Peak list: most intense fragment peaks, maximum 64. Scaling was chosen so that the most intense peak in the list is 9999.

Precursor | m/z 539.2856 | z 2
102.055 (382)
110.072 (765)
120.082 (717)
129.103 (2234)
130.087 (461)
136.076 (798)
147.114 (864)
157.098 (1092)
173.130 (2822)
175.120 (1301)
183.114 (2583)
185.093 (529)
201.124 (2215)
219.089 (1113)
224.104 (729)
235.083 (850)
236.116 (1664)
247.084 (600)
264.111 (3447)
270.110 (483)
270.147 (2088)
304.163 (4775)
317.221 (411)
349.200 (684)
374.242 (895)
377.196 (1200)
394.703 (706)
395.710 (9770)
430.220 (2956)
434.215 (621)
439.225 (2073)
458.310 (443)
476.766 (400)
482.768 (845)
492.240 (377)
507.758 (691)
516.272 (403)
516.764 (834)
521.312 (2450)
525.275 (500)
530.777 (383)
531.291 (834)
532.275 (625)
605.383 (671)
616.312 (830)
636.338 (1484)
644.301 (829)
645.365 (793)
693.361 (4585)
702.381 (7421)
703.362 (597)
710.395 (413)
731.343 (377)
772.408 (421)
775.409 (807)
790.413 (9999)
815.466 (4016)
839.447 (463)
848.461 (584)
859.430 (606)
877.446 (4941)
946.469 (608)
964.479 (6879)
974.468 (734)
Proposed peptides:
1. ISSPGDFGGLK, probability 0.99
Modified residues: none
Elemental formula: C48H76N12O16
Calculated monoisotopic mass: 1076.5502 Da
Precursor mass error: +6.0 ppm
Intensity explained: 59%
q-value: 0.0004
From protein: Coenzyme A biosynthesis bifunctional protein CoaBC (coaBC, A0A1M6BQP6)
Observed mass: 1076.557 Da
Stretches of unproven order: G9-L10
Labelled peaks:
  147.114 y1
  317.221 y3
  374.242 y4
  521.312 y5
  636.338 y6
  693.361 y7
  790.413 y8
  395.710 y8^2
  877.446 y9
  439.225 y9^2
  964.479 y10
  201.124 b2
  129.103 y1-18
  130.087 y1-17
  772.408 y8-18
  859.430 y9-18
  430.220 y9-18^2
  946.469 y10-18
  183.114 b2-18
  270.147 b3-18
  173.130 a2
  530.777 p-17^2
  157.098 int(SP-28)
  185.093 int(SP)
  270.110 int(PGD)
  120.082 imm. F

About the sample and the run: Sample: Desulfofundulus sp. TPOSR. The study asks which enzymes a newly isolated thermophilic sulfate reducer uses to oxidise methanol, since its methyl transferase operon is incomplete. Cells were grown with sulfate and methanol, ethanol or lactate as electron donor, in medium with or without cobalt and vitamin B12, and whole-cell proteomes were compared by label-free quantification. Sample details: strain: TPOSR (DSM 110707); genome: GCF_011393055.1; material: cells; time: mid-exponential phase. Digestion of the proteins employed trypsin. Instrument: Orbitrap Exploris 480; fragmentation: HCD.